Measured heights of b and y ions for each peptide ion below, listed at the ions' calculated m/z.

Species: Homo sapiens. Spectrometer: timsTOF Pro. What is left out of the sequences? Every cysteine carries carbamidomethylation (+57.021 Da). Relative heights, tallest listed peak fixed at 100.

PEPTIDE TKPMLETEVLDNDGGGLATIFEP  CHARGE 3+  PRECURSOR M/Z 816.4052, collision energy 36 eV
392.182 74 y3
458.243 91 b4
515.268 22 b9^2
571.327 54 b5
606.313 61 y5
629.323 66 b11^2
700.370 67 b6
743.858 71 b13^2
772.369 75 b14^2
790.435 42 y7
800.880 64 b15^2
801.417 7 b7
829.391 80 b16^2
847.456 28 y8
885.933 54 b17^2
921.451 56 b18^2
930.460 37 b8
961.499 62 y10
971.975 38 b19^2
1028.517 100 b20^2
1029.529 60 b9
1102.051 39 b21^2
1142.613 57 b10
1166.573 49 b22^2
1257.640 22 b11
1600.752 43 b15

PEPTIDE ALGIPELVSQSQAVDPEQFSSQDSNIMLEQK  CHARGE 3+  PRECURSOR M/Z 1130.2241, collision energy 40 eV
355.234 41 b4
404.214 74 y3
517.298 8 y4
581.329 46 b6
646.811 17 y11^2
648.339 74 y5
690.327 72 y12^2
694.413 20 b7
793.482 54 b8
827.891 30 y14^2
875.466 23 y7
880.514 51 b9
940.938 22 y16^2
962.498 26 y8
998.452 100 y17^2
1008.572 57 b10
1047.986 50 y18^2
1077.525 78 y9
1205.583 46 y10
1223.663 60 b12
1379.647 44 y12
1393.769 35 b14
1508.796 29 b15

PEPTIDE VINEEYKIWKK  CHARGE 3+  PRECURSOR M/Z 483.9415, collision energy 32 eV
275.208 63 y2
327.203 27 b3
461.287 64 y3
574.371 100 y4
619.332 49 y9^2
702.466 40 y5
865.529 46 y6

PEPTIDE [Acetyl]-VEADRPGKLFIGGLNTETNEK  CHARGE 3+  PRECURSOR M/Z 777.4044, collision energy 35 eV
578.311 100 b10^2
613.294 52 b5
661.833 88 y12^2
691.875 85 b13^2
721.336 73 y6
805.438 81 b15^2
895.463 51 b8
948.463 19 y8
971.007 66 b18^2
995.024 65 y18^2
1005.485 18 y9
1008.547 47 b9
1028.029 79 b19^2
1062.506 71 y10
1092.550 66 b20^2
1155.616 58 b10

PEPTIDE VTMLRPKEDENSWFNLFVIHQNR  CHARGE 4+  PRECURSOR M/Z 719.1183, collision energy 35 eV
277.643 38 y4^2
417.220 32 y3
478.273 5 b8^2
554.279 40 y4
600.308 39 b10^2
667.363 41 y5
766.432 100 y6
913.500 39 y7
924.441 44 b15^2
1054.517 53 b17^2
1140.627 32 y9

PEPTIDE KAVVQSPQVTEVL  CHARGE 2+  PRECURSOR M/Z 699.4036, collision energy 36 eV
360.213 41 y3
398.276 50 b4
461.261 71 y4
526.335 55 b5
613.367 27 b6
710.420 29 b7
785.440 53 y7
838.478 100 b8
872.472 50 y8
937.547 49 b9
1038.594 33 b10
1167.637 48 b11

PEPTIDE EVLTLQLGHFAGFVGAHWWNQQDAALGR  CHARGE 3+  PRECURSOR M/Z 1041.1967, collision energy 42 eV
416.262 60 y4
443.250 60 b4
672.826 96 y11^2
684.393 36 b6
741.355 77 y12^2
805.385 23 y14^2
889.473 53 b17^2
928.453 57 y16^2
972.486 20 y9
1219.599 100 y22^2
1266.684 7 b12
1283.628 8 y23^2

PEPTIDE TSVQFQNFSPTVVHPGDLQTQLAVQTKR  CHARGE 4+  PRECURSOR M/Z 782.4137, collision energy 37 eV
404.262 54 y3
416.214 48 b4
522.812 49 y9^2
532.320 61 y4
563.282 43 b5
631.389 91 y5
643.383 55 y11^2
691.341 39 b6
702.426 100 y6
777.934 57 y14^2
815.510 90 y7
846.463 36 y15^2
895.997 27 y16^2
943.568 43 y8
945.531 38 y17^2
952.452 68 b8
1044.582 66 y19^2
1044.616 36 y9
1161.632 52 y21^2
1218.653 34 y22^2
1282.683 57 y23^2

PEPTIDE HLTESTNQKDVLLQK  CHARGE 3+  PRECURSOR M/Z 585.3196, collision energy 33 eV
501.340 61 y4
577.775 97 b10^2
627.310 100 b11^2
669.320 78 b6
715.435 82 y6
843.530 10 y7
911.422 92 b8

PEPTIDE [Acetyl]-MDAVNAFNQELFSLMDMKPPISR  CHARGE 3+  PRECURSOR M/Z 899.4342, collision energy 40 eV
289.085 41 b2
349.221 30 y6^2
360.122 100 b3
459.191 48 b4
472.288 20 y4
537.775 39 y9^2
569.341 44 y5
573.234 30 b5
644.271 27 b6
711.368 42 y12^2
767.910 58 y13^2
828.476 28 y7
832.431 17 y14^2
953.482 47 y16^2
1027.016 44 y17^2
1062.534 21 y18^2
1074.543 18 y9
1119.556 34 y19^2
1161.534 37 b20^2
1169.090 4 y20^2
1187.628 20 y10
1262.122 32 y22^2
1274.660 20 y11

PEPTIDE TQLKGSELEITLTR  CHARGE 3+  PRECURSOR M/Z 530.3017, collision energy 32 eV
276.167 33 y2
389.251 54 y3
471.293 38 b4
490.298 89 y4
603.382 40 y5
615.346 100 b6
732.425 62 y6
744.389 48 b7
845.509 35 y7
857.473 44 b8
986.515 46 b9
1061.584 16 y9
1118.605 61 y10

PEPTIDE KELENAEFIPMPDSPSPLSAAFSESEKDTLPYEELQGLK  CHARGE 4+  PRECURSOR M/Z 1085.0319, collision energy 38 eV
481.235 85 b8^2
537.777 53 b9^2
538.785 78 y9^2
586.303 51 b10^2
614.314 86 b5
651.824 91 b11^2
801.379 92 b14^2
814.394 54 b7
893.422 100 b16^2
961.463 70 b8
1074.547 57 b9
1076.562 30 y9
1092.539 79 y19^2
1171.599 58 b10
1302.640 61 b11
1368.684 62 y25^2
1514.720 19 b13
1518.240 62 y28^2

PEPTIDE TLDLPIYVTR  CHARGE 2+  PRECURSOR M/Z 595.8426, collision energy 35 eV
276.167 19 y2
330.166 53 b3
375.235 22 y3
538.298 21 y4
540.303 23 b5
651.382 34 y5
748.435 100 y6
861.519 29 y7
976.546 32 y8
1089.630 13 y9